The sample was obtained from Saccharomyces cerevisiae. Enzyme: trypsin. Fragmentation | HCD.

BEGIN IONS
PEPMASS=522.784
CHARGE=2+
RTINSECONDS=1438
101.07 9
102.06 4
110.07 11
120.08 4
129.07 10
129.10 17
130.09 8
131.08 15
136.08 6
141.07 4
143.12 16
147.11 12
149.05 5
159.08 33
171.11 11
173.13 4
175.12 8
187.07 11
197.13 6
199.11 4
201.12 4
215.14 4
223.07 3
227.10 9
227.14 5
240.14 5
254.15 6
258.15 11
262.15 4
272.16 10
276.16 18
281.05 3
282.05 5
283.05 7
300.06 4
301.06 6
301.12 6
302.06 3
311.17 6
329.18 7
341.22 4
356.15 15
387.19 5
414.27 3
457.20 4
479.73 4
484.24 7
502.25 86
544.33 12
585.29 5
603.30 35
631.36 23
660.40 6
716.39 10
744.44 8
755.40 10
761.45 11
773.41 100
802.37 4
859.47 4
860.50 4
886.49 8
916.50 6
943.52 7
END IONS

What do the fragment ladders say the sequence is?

At charge 2+, a precursor m/z of 522.784 gives a neutral mass of 1043.553 Da.

y fragments, read from the C-terminus, starting with one water and one proton (19.018):
y1 147.11: +128.09 = K
y2 276.16: +129.05 = E
y4 502.25: +226.09 = a gap (could be E + P, in either order)
y5 603.30: +101.05 = T
y6 716.39: +113.09 = L/I
y7 773.41: +57.02 = G
y8 886.49: +113.08 = L/I
y9 943.52: +57.03 = G
Subtracting the last y ion from MH+: 101.04 = T

Stepping through the b ions from the N-terminus, beginning from a proton (1.007):
b2 159.08: +158.07 = a gap (could be A + S, or G + T, in either order)
b3 272.16: +113.08 = L/I
b4 329.18: +57.02 = G

That gives TGLGLT{226.09}EK; these steps do not settle the rest. Read L as L or I.

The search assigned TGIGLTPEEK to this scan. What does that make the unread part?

- PE: calculated 226.095, observed 226.09
Whole peptide: calculated 1043.550 Da, measured 1043.553.

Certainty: secure
Peak identities: y(1)+ at 147.11; y(2)+ at 276.16; y(4)+ at 502.25; y(5)+ at 603.30; y(6)+ at 716.39; y(7)+ at 773.41; y(8)+ at 886.49; y(9)+ at 943.52; b(2)+ at 159.08; b(3)+ at 272.16; b(4)+ at 329.18; y(1)-H2O+ at 129.10; y(1)-NH3+ at 130.09; y(2)-H2O+ at 258.15; y(3)-H2O+ at 387.19; y(4)-H2O+ at 484.24; y(5)-H2O+ at 585.29; y(7)-H2O+ at 755.40; b(2)-H2O+ at 141.07; b(3)-H2O+ at 254.15; b(4)-H2O+ at 311.17; a(2)+ at 131.08; int(GI-CO) at 143.12; int(GI) at 171.11; int(LT-H2O) at 197.13; int(TP) at 199.11; int(LT) at 215.14; int(PE) at 227.10; int(GIGL) at 341.22; int(PEE) at 356.15; int(TPEE) at 457.20; Imm-E at 102.06
Likely also present: GAGDLSGVVNR (2+, m/z 522.78): b(2)+ at 129.07; y(1)+ at 175.12; b(4)+ at 301.12; y(5)+ at 544.33; y(6)+ at 631.36; y(7)+ at 744.44; y(8)+ at 859.47